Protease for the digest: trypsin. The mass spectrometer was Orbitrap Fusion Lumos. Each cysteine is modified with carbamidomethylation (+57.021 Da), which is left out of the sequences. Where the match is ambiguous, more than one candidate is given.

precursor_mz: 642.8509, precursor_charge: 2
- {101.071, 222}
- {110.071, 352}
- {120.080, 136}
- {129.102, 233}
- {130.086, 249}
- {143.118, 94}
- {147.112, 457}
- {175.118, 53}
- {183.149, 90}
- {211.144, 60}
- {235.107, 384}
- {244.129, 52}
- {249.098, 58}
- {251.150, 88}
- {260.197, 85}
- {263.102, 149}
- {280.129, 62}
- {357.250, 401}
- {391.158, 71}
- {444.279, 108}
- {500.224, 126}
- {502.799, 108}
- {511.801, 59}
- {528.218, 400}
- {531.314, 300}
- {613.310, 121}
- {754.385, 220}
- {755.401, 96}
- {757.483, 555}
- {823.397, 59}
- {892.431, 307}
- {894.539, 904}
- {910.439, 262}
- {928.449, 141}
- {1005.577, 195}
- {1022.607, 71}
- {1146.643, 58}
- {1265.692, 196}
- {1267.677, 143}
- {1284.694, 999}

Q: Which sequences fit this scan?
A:
1. DFQHLISSPLK [confident, 99%]

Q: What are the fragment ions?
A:
ion	m/z
Q immonium	101.071
H immonium	110.071
F immonium	120.080
y1-18	129.102
y1-17	130.086
y1	147.112
int. PL-28	183.149
int. PL	211.144
a2	235.107
int. HL	251.150
y2	260.197
b2	263.102
y3	357.250
b3	391.158
y4	444.279
a4	500.224
y9-18^2	502.799
y9^2	511.801
b4	528.218
y5	531.314
b6	754.385
y7	757.483
b7-18	823.397
y8	894.539
b8-18	910.439
b8	928.449
y9-17	1005.577
y9	1022.607
precursor	1284.694

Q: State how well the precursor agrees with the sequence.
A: m/z (calc) = 642.8510; error = -0.1 ppm.

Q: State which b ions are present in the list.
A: b2, b3, b4, b6 and b8.

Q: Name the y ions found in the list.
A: y1, y2, y3, y4, y5, y7, y8 and y9.